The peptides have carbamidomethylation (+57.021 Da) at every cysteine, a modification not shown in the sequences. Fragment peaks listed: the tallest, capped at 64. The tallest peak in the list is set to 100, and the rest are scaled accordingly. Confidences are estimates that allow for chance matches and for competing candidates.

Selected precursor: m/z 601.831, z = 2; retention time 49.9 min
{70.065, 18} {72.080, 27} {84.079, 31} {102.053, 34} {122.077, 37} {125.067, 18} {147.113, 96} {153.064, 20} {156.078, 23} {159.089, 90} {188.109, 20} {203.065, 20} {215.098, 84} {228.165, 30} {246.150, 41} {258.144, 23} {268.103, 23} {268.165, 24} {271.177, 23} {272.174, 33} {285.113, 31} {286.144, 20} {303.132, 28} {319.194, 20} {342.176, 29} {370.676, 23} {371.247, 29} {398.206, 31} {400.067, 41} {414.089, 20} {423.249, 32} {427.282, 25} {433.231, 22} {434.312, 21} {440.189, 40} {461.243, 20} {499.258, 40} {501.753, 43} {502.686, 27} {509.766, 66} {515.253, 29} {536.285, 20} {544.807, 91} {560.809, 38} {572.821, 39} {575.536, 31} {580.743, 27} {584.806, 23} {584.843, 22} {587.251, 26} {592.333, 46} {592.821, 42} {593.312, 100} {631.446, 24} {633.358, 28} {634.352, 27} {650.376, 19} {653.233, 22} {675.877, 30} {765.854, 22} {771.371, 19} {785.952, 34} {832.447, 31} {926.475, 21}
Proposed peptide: ALWQASLNATK
Chance of being right: 99%
PTMs: none | Matched intensity: 27% | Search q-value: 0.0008 | Residues the ladder does not order: A1-L2, S6-L7, A9-T10
Peak annotations:
{70.065, 18}[?] {72.080, 27}[?] {84.079, 31}[imm K-NH3] {102.053, 34}[?] {122.077, 37}[?] {125.067, 18}[?] {147.113, 96}[y1] {153.064, 20}[?] {156.078, 23}[?] {159.089, 90}[imm W] {188.109, 20}[?] {203.065, 20}[?] {215.098, 84}[?] {228.165, 30}[?] {246.150, 41}[?] {258.144, 23}[?] {268.103, 23}[?] {268.165, 24}[?] {271.177, 23}[?] {272.174, 33}[?] {285.113, 31}[?] {286.144, 20}[?] {303.132, 28}[?] {319.194, 20}[y3] {342.176, 29}[?] {370.676, 23}[?] {371.247, 29}[?] {398.206, 31}[?] {400.067, 41}[?] {414.089, 20}[?] {423.249, 32}[?] {427.282, 25}[?] {433.231, 22}[y4] {434.312, 21}[?] {440.189, 40}[?] {461.243, 20}[?] {499.258, 40}[b4] {501.753, 43}[?] {502.686, 27}[?] {509.766, 66}[y9^2+] {515.253, 29}[?] {536.285, 20}[?] {544.807, 91}[?] {560.809, 38}[?] {572.821, 39}[?] {575.536, 31}[?] {580.743, 27}[?] {584.806, 23}[?] {584.843, 22}[?] {587.251, 26}[?] {592.333, 46}[?] {592.821, 42}[precursor-H2O^2+] {593.312, 100}[precursor-NH3^2+] {631.446, 24}[?] {633.358, 28}[y6] {634.352, 27}[?] {650.376, 19}[?] {653.233, 22}[?] {675.877, 30}[?] {765.854, 22}[?] {771.371, 19}[?] {785.952, 34}[?] {832.447, 31}[y8] {926.475, 21}[?]

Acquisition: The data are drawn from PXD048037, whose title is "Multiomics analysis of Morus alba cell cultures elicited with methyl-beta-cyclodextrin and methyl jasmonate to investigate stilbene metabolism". The sample under study is from Morus alba. Sample conditions: material: suspension culture cells; extract: total protein, phenol extraction, tryptic digest. Protease used: trypsin. The peptide ions were fragmented by CID; the mass spectrometer was 6550 iFunnel Q-TOF LC/MS.